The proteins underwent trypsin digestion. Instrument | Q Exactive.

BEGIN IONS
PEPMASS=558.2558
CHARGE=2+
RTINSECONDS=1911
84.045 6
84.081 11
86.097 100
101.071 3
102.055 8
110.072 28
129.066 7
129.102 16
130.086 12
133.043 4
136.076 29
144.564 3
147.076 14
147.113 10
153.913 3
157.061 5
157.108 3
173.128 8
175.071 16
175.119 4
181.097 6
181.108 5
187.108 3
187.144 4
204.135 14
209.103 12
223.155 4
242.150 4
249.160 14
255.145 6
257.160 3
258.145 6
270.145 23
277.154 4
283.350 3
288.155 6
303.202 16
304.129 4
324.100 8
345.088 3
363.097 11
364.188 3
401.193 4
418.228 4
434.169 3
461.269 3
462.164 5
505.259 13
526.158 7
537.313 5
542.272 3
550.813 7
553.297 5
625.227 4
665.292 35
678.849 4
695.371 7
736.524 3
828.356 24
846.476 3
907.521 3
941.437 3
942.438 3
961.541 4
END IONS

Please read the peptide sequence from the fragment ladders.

Precursor record: m/z 558.2558 | charge 2+ | neutral mass 1114.497 Da.

Reading from the C-terminal end, the y series starts at water plus a proton (19.018):
y1 147.113: +128.095 = K
y2 204.135: +57.022 = G
y3 303.202: +99.067 = V
y4 418.228: +115.026 = D
y5 505.259: +87.031 = S
y6 665.292: +160.033 = C(+57.02)
y7 828.356: +163.064 = Y
y8 941.437: +113.081 = L/I
Last y ion to MH+: 174.07 = possibly S + S

In the b series, reading runs from the N-terminus and begins at a proton (1.007):
b2 175.071: +174.064 = possibly S + S
b3 288.155: +113.084 = L/I

Result: <gap 174.064>LYC[+57.0215]SDVGK, incomplete where a mass is shown. I and L are not distinguished.

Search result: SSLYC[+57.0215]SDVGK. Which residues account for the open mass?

Gap 174.064 -> SS (174.064)
Its calculated mass is 1114.496 Da, and the precursor gives 1114.497.

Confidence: high, 99%
Peak identities: imm(K-NH3) (84.081), imm(L/I) (86.097), y1-H2O (129.102), y1-NH3 (130.086), imm(C(cam)) (133.043), imm(Y) (136.076), a2 (147.076), y1 (147.113), b2-H2O (157.061), b2 (175.071), y2-NH3 (187.108), y2 (204.135), internal LY-CO (249.160), b3-H2O (270.145), internal LY (277.154), b3 (288.155), y3 (303.202), internal YC[+57.0215] (324.100), internal C[+57.0215]SD-H2O (345.088), internal C[+57.0215]SD (363.097), internal SLY (364.188), y4 (418.228), internal C[+57.0215]SDV (462.164), y5 (505.259), internal YC[+57.0215]SD (526.158), y6 (665.292), y7 (828.356), y8 (941.437), y8 isotope (942.438)